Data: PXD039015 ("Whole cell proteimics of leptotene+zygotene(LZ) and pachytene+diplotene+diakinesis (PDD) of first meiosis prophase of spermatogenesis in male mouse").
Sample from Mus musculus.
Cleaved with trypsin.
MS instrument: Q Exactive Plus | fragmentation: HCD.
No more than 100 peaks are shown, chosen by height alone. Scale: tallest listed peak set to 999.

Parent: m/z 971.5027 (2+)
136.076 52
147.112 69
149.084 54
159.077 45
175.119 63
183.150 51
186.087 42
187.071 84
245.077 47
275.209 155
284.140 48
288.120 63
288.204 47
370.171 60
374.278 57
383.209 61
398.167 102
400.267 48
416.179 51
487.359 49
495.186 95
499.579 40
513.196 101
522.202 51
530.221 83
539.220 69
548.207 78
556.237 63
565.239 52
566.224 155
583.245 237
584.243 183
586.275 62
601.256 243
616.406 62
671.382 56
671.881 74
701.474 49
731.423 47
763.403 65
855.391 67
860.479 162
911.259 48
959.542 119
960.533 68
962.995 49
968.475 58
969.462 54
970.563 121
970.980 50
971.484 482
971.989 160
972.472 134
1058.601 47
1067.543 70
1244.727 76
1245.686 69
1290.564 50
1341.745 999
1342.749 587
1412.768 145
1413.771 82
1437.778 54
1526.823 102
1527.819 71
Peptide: AGTGENAPWVVEDELVKK
Match confidence: 99%
Mods: none | Formula: C86H136N22O29 | Precursor mass error: +3.3 ppm | Matched intensity: 59% | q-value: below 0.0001 | From protein: Tyrosine-protein kinase BAZ1B (Baz1b, Q9Z277) | Species: Mus musculus | Precursor neutral mass: 1940.991 Da | Stretches of unproven order: A1-E5, P8-W9
Ions assigned:
- 1341.745: y11
- 1342.749: y11 iso1
- 601.256: b7
- 583.245: b7-H2O
- 860.479: y7
- 275.209: y2
- 1412.768: y12
- 959.542: y8
- 398.167: b5-H2O
- 1526.823: y13
- 513.196: b6-NH3
- 187.071: int(GE)
- 530.221: b6
- 1413.771: y12 iso1
- 671.881: y11 2+ iso1
- 1527.819: y13 iso1
- 147.112: y1
- 288.120: int(TGE)
- 616.406: y5
- 383.209: int(PWV)
- 374.278: y3
- 671.382: y11 2+
- 416.179: b5
- 487.359: y4
- 962.995: parent-NH3 2+
- 284.140: int(PW)
- 731.423: y6
- 245.077: int(ED)
- 1058.601: y9
- 159.077: int(GT)
- 186.087: int(NA)